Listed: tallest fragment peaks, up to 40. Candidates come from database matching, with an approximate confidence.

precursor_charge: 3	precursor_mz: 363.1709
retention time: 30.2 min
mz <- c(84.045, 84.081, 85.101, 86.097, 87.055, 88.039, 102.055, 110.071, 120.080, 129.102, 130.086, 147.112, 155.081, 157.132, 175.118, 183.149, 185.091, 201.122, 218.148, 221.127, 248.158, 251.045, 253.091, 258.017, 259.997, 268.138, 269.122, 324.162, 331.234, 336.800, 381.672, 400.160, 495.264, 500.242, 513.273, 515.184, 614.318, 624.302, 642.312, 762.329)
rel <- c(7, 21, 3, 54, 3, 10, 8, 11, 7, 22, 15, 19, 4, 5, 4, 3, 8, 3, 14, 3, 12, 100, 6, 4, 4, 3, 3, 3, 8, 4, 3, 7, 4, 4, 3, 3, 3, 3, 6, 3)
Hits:
  DPLDFHDTK | 99%
Molecular formula: C48H70N12O17
Calculated mass: 1086.4982 Da
Share of listed intensity explained: 49%
From protein: Acetyl-coenzyme A carboxylase carboxyl transferase subunit beta (accD, A0A0K2GA92)
Position in protein: 82-90
Precursor neutral mass: 1086.491 Da
Order taken from the database: D1-L3, H6-D7
Peak identities: 84.081 [immonium K-NH3] | 86.097 [immonium L/I] | 88.039 [a1] | 110.071 [immonium H] | 120.080 [immonium F] | 129.102 [y1-H2O] | 130.086 [y1-NH3] | 147.112 [y1] | 185.091 [a2] | 248.158 [y2] | 324.162 [y5^2] | 381.672 [y6^2] | 400.160 [internal-DFH] | 500.242 [y4] | 515.184 [internal-DFHD] | 762.329 [y6]

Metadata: Sample from Nitrospira moscoviensis. Sample details: run type: fraction series; strain: M-1; genome: NZ_CP011801.1; material: cells; medium: NOB mineral salts medium with nitrite; setting: membrane bioreactor, steady state; extract: soluble protein fraction, high pH reversed-phase fractionated; fraction: high pH fraction 2. The protein sample was treated with trypsin for digestion. The experiment used Q Exactive as its mass spectrometer.